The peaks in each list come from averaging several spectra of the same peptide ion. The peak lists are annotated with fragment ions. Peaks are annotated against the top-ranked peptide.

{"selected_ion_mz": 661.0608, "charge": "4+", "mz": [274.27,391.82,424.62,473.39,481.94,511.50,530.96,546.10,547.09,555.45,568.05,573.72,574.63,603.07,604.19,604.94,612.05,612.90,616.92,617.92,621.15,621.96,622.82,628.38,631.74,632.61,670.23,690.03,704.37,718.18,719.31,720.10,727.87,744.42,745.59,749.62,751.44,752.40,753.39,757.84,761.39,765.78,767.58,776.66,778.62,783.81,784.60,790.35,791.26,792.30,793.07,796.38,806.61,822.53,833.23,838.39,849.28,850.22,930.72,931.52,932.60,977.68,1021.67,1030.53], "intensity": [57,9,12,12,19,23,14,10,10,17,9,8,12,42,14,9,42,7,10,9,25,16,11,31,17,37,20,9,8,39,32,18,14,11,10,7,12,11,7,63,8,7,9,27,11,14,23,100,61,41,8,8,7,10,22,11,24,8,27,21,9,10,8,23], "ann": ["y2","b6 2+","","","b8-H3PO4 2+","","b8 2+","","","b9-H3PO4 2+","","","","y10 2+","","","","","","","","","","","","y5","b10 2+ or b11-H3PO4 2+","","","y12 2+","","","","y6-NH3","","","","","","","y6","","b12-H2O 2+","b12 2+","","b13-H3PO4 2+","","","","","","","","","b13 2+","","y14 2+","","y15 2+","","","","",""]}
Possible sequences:
  KKKT[Phospho]TDYDFMVNISEEDKDVR (confidence 0.55)
  KKKTT[Phospho]DYDFMVNISEEDKDVR (confidence 0.45)

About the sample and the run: The sample derives from Plasmodium falciparum. Acquired with CID fragmentation. Fragments were measured at unit resolution, so match them within 0.5 m/z.